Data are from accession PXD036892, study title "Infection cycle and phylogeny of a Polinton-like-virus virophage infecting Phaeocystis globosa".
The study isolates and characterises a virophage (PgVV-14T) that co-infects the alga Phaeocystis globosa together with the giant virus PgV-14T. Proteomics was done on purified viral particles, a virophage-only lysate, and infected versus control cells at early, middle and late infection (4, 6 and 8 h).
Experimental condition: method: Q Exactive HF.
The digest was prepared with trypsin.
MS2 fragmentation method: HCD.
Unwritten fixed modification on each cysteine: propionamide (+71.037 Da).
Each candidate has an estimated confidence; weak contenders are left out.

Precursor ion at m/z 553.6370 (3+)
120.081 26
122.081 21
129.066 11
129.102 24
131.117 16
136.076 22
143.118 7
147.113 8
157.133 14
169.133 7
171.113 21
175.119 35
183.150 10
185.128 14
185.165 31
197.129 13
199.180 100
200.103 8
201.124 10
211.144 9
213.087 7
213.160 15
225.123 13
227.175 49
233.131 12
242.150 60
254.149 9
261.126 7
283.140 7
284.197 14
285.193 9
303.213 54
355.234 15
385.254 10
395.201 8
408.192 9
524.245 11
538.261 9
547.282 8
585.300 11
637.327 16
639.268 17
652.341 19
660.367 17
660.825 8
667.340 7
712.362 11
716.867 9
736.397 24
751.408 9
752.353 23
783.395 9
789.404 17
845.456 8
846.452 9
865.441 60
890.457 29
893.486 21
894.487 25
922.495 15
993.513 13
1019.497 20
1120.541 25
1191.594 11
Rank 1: ILLGAATETELEDKR - confident, 99%
Mods: none
Chemical formula: C71H123N19O26
Monoisotopic mass: 1657.8887 Da
Error: +0.3 ppm
From protein: Uncharacterized protein (PANT1444_LOCUS16853, A0A7S0F3G3)
Residues: 436-450
Precursor neutral mass: 1657.889 Da
Residues whose order the peaks leave open: L3-A5, E12-D13
What each peak is:
120.081 26 unassigned
122.081 21 unassigned
129.066 11 unassigned
129.102 24 unassigned
131.117 16 unassigned
136.076 22 unassigned
143.118 7 unassigned
147.113 8 unassigned
157.133 14 unassigned
169.133 7 unassigned
171.113 21 unassigned
175.119 35 y1
183.150 10 unassigned
185.128 14 unassigned
185.165 31 unassigned
197.129 13 unassigned
199.180 100 a2
200.103 8 int GAA
201.124 10 unassigned
211.144 9 unassigned
213.087 7 unassigned
213.160 15 unassigned
225.123 13 unassigned
227.175 49 b2
233.131 12 unassigned
242.150 60 int LGA
254.149 9 unassigned
261.126 7 unassigned
283.140 7 unassigned
284.197 14 int LLG
285.193 9 unassigned
303.213 54 y2
355.234 15 int LLGA
385.254 10 unassigned
395.201 8 unassigned
408.192 9 unassigned
524.245 11 unassigned
538.261 9 unassigned
547.282 8 y4
585.300 11 unassigned
637.327 16 unassigned
639.268 17 unassigned
652.341 19 unassigned
660.367 17 y5
660.825 8 unassigned
667.340 7 unassigned
712.362 11 unassigned
716.867 9 y13++
736.397 24 unassigned
751.408 9 unassigned
752.353 23 unassigned
783.395 9 unassigned
789.404 17 y6
845.456 8 unassigned
846.452 9 unassigned
865.441 60 unassigned
890.457 29 y7
893.486 21 unassigned
894.487 25 unassigned
922.495 15 unassigned
993.513 13 unassigned
1019.497 20 y8
1120.541 25 y9
1191.594 11 y10